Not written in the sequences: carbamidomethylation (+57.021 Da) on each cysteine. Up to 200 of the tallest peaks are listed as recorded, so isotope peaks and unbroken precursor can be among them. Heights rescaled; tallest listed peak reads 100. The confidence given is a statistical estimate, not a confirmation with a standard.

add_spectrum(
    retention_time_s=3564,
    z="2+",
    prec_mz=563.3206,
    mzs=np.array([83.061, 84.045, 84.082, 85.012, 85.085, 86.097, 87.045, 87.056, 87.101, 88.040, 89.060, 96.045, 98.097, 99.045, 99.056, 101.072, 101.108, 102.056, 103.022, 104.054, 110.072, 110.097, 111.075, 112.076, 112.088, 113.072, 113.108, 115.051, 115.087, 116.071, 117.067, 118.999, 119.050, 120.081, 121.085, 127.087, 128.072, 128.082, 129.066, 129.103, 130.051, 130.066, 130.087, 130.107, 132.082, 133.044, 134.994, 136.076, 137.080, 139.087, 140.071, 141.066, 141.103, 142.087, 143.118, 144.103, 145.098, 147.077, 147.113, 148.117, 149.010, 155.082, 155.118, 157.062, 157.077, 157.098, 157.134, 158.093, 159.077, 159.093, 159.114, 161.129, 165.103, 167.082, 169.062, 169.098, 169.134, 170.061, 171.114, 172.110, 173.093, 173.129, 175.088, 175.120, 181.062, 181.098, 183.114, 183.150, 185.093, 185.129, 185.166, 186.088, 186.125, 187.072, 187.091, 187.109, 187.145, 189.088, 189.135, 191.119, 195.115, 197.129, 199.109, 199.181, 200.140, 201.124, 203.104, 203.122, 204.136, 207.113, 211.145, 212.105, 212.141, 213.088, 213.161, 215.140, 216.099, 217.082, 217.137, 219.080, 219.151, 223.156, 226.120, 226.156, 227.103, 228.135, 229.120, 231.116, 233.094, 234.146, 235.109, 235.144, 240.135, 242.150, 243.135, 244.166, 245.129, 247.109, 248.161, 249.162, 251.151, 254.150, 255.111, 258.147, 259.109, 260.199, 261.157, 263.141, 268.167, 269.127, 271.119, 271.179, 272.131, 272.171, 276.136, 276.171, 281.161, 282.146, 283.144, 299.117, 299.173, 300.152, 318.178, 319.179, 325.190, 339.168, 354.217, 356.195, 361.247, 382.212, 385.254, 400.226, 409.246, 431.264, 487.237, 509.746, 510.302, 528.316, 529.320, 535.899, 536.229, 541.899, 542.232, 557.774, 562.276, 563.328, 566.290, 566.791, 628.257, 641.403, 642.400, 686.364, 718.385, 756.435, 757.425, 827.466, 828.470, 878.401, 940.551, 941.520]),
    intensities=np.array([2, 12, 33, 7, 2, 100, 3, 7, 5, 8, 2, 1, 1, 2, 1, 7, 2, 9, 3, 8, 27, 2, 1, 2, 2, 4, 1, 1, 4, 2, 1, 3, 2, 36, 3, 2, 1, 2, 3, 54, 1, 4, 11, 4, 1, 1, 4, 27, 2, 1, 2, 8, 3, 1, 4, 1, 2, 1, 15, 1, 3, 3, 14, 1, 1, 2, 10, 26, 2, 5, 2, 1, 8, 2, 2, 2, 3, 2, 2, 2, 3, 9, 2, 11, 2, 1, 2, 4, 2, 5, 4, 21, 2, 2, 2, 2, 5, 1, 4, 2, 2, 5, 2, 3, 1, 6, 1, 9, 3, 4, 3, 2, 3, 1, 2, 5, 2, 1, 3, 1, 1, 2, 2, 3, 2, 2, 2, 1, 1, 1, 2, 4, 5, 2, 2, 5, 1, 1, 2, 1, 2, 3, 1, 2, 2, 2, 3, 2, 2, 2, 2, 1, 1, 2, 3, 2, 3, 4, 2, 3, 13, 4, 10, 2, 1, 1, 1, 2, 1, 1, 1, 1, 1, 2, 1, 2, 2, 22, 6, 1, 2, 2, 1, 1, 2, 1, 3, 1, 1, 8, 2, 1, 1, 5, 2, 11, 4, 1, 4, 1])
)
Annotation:
| m/z | ion |
|---|---|
| 147.113 | y(1) +K |
| 204.136 | y(2) +G |
| 261.157 | y(3) +G |
| 318.178 | y(4) +G |
| 431.264 | y(5) +L |
| 528.316 | y(6) +P |
| 641.403 | y(7) +L |
| 756.435 | y(8) +D |
| 827.466 | y(9) +A |
| 940.551 | y(10) +L |
| 186.088 | b(2) +NA |
| 299.173 | b(3) +L |
| 129.103 | y(1)-H2O |
| 130.087 | y(1)-NH3 |
| 186.125 | y(2)-H2O |
| 187.109 | y(2)-NH3 |
| 169.062 | b(2)-NH3 |
| 281.161 | b(3)-H2O |
| 282.146 | b(3)-NH3 |
| 87.056 | a(1) |
| 158.093 | a(2) |
| 271.179 | a(3) |
| 228.135 | int(LGG) |
| 268.167 | int(PLG) |
| 325.190 | int(PLGG) |
| 382.212 | int(PLGGG) |
| 84.082 | imm(K-NH3) |
| 86.097 | imm(L/I) |
| 88.040 | imm(D) |
| 101.108 | imm(K) |
| 85.085 | imm(K-NH3) M+1 |
| 87.101 | imm(L/I) M+1 |
| 148.117 | y(1) M+1 |
| 187.091 | b(2) M+1 |
| 319.179 | y(4) M+1 |
| 529.320 | y(6) M+1 |
| 642.400 | y(7) M+1 |
| 828.470 | y(9) M+1 |
Proposed sequence: NALADLPLGGGK
How sure: 0.99
Other possibilities: nothing close
Calculated monoisotopic mass: 1124.6190 Da
Error: +6.8 ppm
Matched intensity: 44%
Cleavages seen: 10 of 11
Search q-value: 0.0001
Protein match: Leucine dehydrogenase (leuDH, Q1PXL6)
Location: 69-80
Organism: Kuenenia stuttgartiensis
Precursor neutral mass: 1124.627 Da

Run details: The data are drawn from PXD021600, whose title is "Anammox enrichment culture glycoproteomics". The study's record names Candidatus Kuenenia stuttgartensis and Candidatus Brocadia sapporoensis. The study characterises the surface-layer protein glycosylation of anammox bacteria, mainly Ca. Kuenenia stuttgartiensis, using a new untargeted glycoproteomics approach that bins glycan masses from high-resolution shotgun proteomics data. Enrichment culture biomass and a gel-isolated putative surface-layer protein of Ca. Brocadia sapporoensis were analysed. Sample conditions: material: enrichment culture biomass. Cleaved with trypsin. Instrument: Q Exactive (fragmentation by HCD).